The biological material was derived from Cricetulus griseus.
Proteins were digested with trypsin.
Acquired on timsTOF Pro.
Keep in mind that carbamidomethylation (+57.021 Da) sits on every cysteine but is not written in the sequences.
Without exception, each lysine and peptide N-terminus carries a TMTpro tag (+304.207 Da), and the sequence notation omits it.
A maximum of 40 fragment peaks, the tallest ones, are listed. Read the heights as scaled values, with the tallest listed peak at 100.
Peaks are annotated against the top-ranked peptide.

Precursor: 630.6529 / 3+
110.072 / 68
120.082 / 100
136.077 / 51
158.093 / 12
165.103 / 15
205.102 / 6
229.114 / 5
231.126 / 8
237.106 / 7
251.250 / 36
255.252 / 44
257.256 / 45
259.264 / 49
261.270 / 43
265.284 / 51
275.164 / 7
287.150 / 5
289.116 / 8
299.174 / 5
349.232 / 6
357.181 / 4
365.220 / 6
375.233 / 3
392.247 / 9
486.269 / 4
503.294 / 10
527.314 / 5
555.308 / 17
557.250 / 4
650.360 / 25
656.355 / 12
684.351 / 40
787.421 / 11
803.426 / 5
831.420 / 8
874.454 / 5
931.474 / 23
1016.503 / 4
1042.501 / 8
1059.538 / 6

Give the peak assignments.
{"375.233": "y3", "503.294": "y4", "650.360": "y5", "787.421": "y6", "874.454": "y7", "931.474": "y8", "1059.538": "y9", "392.247": "b1", "555.308": "b2", "684.351": "b3", "831.420": "b4", "1016.503": "b6", "158.093": "y1-NH3", "486.269": "y4-NH3", "1042.501": "y9-NH3", "527.314": "a2", "656.355": "a3", "803.426": "a4", "110.072": "immonium H", "120.082": "immonium F", "136.077": "immonium Y"}

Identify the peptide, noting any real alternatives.
SYEFQGSHFQVTR
Chance of being right: 0.99

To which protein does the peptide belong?
Dipeptidyl peptidase 3 (H671_3g10129, A0A061IAX6), residues 261 to 273; it is shared, with other genes numbering 1.

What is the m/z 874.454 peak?
The identity of the m/z 874.454 peak is y7: the last 7 residues (SHFQVTR), charge 1+.